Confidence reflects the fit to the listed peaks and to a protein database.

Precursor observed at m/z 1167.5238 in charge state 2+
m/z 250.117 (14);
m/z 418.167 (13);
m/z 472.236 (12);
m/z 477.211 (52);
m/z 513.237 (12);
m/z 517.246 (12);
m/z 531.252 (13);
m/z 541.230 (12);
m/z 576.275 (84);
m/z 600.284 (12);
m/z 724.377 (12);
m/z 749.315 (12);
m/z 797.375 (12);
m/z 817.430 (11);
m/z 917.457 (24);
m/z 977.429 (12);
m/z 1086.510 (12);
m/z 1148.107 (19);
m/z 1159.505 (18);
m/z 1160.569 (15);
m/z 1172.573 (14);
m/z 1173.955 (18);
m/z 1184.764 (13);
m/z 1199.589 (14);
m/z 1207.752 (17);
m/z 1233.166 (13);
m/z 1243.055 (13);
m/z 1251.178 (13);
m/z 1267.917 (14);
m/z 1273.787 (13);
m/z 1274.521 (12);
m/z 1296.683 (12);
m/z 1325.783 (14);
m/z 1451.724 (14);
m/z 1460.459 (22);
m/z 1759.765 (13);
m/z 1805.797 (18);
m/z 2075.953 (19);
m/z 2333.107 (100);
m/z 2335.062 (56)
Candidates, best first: none found
Observed mass: 2333.033 Da

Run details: The sample derives from Mus musculus. Sample details: material: sperm from caudal epididymis; time: 8 weeks old; multiplexed genotypes: Tmem232 knockout and wild type. The digesting enzyme was trypsin. Data were collected on timsTOF Pro. Fragments with a clear isotope pattern were recalculated as singly charged ions.